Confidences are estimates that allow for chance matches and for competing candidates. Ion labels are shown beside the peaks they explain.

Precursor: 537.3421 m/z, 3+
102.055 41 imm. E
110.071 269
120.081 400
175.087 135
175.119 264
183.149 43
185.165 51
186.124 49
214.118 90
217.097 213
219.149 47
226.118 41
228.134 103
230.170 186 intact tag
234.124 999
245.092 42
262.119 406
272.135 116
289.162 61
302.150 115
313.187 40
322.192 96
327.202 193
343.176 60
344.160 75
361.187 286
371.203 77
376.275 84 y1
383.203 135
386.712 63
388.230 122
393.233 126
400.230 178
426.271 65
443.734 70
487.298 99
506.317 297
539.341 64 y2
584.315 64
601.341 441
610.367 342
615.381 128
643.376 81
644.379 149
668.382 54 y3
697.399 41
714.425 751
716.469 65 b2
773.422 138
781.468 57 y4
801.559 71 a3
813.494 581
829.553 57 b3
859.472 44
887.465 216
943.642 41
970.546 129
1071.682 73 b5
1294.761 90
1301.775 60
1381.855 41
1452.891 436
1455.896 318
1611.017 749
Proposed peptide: [+229.1629]-EK[+229.1629]ILEYK[+229.1629] - about even, 55%; [+229.1629]-EK[+229.1629]LIEYK[+229.1629] - less likely, 35%
I/L variants: identical fragment masses.
Observed mass: 1609.004 Da

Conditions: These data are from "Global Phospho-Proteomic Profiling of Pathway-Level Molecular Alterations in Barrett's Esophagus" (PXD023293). The sample originates from Homo sapiens. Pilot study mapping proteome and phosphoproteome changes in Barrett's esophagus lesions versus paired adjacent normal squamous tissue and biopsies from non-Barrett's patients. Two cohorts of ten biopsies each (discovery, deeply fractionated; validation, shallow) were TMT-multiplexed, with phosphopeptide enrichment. Conditions of this sample: material: esophageal biopsy; multiplexed: Barrett's esophagus, paired adjacent normal and non-Barrett's control biopsies. Proteins were digested with trypsin. Measurements were performed with Q Exactive HF-X as the instrument. Fragments with a clear isotope pattern were recalculated as singly charged ions.